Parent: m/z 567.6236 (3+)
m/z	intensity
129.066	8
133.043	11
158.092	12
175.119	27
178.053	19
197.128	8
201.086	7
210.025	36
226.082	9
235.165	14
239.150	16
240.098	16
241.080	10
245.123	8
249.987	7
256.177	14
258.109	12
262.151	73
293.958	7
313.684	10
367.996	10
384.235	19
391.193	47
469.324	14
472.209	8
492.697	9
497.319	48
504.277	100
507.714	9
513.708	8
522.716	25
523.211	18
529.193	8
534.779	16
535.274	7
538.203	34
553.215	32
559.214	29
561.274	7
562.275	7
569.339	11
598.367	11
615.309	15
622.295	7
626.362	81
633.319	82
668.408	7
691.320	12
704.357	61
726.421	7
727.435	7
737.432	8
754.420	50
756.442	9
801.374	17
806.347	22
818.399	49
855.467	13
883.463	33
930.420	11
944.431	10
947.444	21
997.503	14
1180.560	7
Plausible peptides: {"VRQLEQENAELESR": "99%"}
Mods: none
Molecular formula: C69H117N23O27
Error: +0.0 ppm
Intensity explained: 68%
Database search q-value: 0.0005
Source protein: Keratin, type I cuticular Ha2 (KRT32, Q14532)
Position in protein: 114-127
Organism: Homo sapiens
Peak labels:
129.066	8	?
133.043	11	?
158.092	12	y1-NH3
175.119	27	y1
178.053	19	?
197.128	8	?
201.086	7	internal AE
210.025	36	?
226.082	9	?
235.165	14	?
239.150	16	b2-NH3
240.098	16	internal EQ-H2O
241.080	10	?
245.123	8	y2-NH3
249.987	7	?
256.177	14	b2
258.109	12	internal EQ
262.151	73	y2
293.958	7	?
313.684	10	b5++
367.996	10	?
384.235	19	b3
391.193	47	y3
469.324	14	a4
472.209	8	?
492.697	9	?
497.319	48	b4
504.277	100	y4
507.714	9	?
513.708	8	?
522.716	25	?
523.211	18	?
529.193	8	?
534.779	16	b9++
535.274	7	?
538.203	34	?
553.215	32	?
559.214	29	?
561.274	7	?
562.275	7	?
569.339	11	?
598.367	11	a5
615.309	15	y5-H2O
622.295	7	?
626.362	81	b5
633.319	82	y5
668.408	7	?
691.320	12	?
704.357	61	y6
726.421	7	a6
727.435	7	?
737.432	8	?
754.420	50	b6
756.442	9	?
801.374	17	y7-NH3
806.347	22	?
818.399	49	y7
855.467	13	a7
883.463	33	b7
930.420	11	y8-NH3
944.431	10	?
947.444	21	y8
997.503	14	b8
1180.560	7	b10-NH3

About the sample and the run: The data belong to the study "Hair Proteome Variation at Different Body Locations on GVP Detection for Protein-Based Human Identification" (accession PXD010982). The sample is from Homo sapiens. The study examines how the hair proteome varies between body locations (head, arm, pubic) and whether this affects detection of genetically variant peptides used for protein-based human identification. Single one-inch hairs from three individuals, four replicate hairs per body location, were analysed by bottom-up proteomics, including one replicate set prepared by protein/DNA co-extraction. Recorded for this sample: material: hair. Peptides were produced with trypsin as the protease. Acquired on Q Exactive with HCD.